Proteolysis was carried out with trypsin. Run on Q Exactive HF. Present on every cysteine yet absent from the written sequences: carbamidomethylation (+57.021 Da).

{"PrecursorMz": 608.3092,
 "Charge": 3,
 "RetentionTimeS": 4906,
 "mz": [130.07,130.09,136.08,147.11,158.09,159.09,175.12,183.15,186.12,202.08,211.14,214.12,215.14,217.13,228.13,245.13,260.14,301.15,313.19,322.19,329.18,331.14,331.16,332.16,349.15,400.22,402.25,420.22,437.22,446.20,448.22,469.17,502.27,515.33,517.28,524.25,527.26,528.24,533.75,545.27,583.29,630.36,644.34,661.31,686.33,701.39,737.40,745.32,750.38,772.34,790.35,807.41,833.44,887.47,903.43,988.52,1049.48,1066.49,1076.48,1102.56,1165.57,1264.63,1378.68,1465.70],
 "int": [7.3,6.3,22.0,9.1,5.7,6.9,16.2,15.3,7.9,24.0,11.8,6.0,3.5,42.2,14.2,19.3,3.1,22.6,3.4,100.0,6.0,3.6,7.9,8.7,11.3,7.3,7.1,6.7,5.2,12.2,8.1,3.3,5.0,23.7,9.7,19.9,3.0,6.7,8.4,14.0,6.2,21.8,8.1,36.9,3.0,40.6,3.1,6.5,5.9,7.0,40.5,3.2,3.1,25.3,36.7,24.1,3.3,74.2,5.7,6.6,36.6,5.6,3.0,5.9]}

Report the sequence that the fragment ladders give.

The neutral mass of the precursor (m/z 608.3092, 3+) is 1821.906 Da.

y series, C-terminal end first, starting from the mass of water plus a proton (19.018):
y1 175.12: +156.10 = R
y2 322.19: +147.07 = F
y3 437.22: +115.03 = D
y4 524.25: +87.03 = S
y5 661.31: +137.06 = H
y6 790.35: +129.04 = E
y7 903.43: +113.08 = L/I
y8 1066.49: +163.06 = Y
y9 1165.57: +99.08 = V
y10 1264.63: +99.06 = V
y11 1378.68: +114.05 = N
y12 1465.70: +87.02 = S
Whole peptide (MH+) minus the last y ion: 357.21 = a gap (residues unknown)

What the steps support is (357.21 Da)SNVVYLEHSDFR; they leave the rest open. I and L are not distinguished.

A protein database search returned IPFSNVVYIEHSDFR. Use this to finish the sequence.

- IPF: calculated 357.205, observed 357.21
Total: 1821.905 Da calculated, 1821.906 Da from the precursor.

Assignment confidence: very high
Ion assignments:
136.08: immonium Y
158.09: y1-NH3
175.12: y1
183.15: a2
186.12: internal-NV-CO
202.08: internal-SN
211.14: b2
214.12: internal-NV
217.13: internal-PF-CO
245.13: internal-PF
301.15: internal-SNV
313.19: internal-NVV
322.19: y2
331.14: internal-FSN-H2O
331.16: y5²⁺
332.16: internal-PFS
349.15: internal-FSN
400.22: internal-SNVV
437.22: y3
446.20: internal-PFSN
448.22: internal-FSNV
469.17: internal-EHSD
524.25: y4
533.75: y8²⁺
545.27: internal-PFSNV
583.29: y9²⁺
644.34: internal-PFSNVV
661.31: y5
772.34: y6-H2O
790.35: y6
903.43: y7
1066.49: y8
1165.57: y9
1264.63: y10
1378.68: y11
1465.70: y12